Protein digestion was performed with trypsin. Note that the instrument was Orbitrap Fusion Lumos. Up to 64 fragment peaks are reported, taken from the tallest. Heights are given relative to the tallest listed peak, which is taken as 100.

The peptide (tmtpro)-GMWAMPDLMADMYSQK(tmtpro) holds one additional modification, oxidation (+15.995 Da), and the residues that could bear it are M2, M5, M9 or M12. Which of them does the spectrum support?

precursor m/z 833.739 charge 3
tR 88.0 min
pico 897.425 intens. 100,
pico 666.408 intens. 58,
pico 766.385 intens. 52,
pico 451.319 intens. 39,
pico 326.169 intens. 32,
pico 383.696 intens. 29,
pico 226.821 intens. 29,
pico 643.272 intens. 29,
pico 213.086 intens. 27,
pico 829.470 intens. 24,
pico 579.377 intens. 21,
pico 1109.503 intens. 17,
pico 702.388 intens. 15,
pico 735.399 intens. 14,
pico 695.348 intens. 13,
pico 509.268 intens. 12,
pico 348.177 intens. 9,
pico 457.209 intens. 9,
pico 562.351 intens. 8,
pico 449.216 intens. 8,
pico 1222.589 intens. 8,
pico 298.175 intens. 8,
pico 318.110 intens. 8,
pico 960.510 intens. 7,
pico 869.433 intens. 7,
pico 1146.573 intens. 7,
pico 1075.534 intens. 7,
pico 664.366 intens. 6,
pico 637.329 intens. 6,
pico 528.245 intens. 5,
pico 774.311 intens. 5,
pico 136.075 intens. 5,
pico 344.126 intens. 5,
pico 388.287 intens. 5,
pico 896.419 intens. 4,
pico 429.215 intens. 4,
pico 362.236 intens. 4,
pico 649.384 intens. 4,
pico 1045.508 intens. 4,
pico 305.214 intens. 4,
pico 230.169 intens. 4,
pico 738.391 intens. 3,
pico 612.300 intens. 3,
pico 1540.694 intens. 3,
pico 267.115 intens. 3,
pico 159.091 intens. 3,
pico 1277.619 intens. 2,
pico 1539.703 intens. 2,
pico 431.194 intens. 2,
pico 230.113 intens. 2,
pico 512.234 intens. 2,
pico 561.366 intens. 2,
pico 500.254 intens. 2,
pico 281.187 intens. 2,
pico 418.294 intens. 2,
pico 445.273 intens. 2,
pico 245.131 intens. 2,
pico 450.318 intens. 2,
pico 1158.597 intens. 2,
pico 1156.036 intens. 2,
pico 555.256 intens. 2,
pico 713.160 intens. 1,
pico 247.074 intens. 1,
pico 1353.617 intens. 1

The modification lies on M2, hence (tmtpro)-GM(ox)WAMPDLMADMYSQK(tmtpro). Take b2 at 509.268, b3 at 695.348 and b4 at 766.385: this evidence fits M2 and not M5. M2 fits b4 at 766.385, b5 at 897.425 and b7 at 1109.503; the alternative, M9, fails to. The evidence from b4 at 766.385, b5 at 897.425 and b7 at 1109.503 fits M2 and not M12.

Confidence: 0.99
Ion assignments: 897.425 = b5, 666.408 = y3, 766.385 = b4, 451.319 = y1, 326.169 = PDL internal, 643.272 = PDLMAD internal, 213.086 = PD internal, 829.470 = y4, 579.377 = y2, 1109.503 = b7, 702.388 = b4-CH4SO, 695.348 = b3, 509.268 = b2, 457.209 = MPDL internal, 562.351 = y2-NH3, 1222.589 = b8, 318.110 = MAD internal, 960.510 = y5, 869.433 = a5, 1146.573 = y7, 1075.534 = y6, 528.245 = PDLMA internal, 136.075 = imm Y, 344.126 = MPD internal, 362.236 = b1, 649.384 = y3-NH3, 1045.508 = b7-CH4SO, 305.214 = cleaved tag, 738.391 = a4, 1540.694 = b11 isotope, 159.091 = imm W, 1277.619 = y8, 1539.703 = b11, 431.194 = DLMA internal, 561.366 = y2-H2O, 445.273 = b2-CH4SO, 245.131 = LM internal, 1158.597 = b8-CH4SO, 247.074 = DM internal, 1353.617 = b9